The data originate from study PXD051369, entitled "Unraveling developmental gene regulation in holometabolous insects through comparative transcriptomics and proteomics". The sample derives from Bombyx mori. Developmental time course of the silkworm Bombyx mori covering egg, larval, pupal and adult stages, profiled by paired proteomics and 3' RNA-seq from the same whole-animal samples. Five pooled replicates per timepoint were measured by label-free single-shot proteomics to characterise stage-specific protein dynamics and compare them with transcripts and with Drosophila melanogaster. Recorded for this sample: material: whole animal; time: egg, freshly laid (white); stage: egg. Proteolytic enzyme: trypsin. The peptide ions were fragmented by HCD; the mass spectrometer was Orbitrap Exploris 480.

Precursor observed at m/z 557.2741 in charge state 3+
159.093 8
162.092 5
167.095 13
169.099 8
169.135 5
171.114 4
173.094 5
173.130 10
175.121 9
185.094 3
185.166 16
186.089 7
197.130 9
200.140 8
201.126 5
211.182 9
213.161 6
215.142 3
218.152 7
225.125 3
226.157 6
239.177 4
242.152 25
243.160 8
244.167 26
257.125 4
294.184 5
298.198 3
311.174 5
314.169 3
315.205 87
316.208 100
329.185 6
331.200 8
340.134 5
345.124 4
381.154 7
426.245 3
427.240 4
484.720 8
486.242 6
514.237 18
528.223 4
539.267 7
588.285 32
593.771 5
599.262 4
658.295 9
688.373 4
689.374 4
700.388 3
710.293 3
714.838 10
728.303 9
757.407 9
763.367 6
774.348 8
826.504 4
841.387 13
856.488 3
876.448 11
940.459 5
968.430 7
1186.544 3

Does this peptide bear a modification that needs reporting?
Yes (carbamidomethylation on H8 and carbamidomethylation on C12).

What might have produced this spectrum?
AAVLEAFH(cam)ADPC(cam)SPK (prob. 90%)

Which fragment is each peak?
| m/z | ion |
|---|---|
| 244.167 | y2 |
| 331.200 | y3 |
| 588.285 | y5 |
| 774.348 | y7 |
| 968.430 | y8 |
| 484.720 | y8(2+) |
| 1186.544 | y10 |
| 593.771 | y10(2+) |
| 658.295 | y11(2+) |
| 714.838 | y12(2+) |
| 242.152 | b3 |
| 226.157 | y2-H2O |
| 345.124 | int. PC(cam)S |
| 381.154 | int. H(cam)AD |
| 528.223 | int. FH(cam)AD |

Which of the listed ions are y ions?
y2, y3, y5, y7, y8, y10, y11 and y12.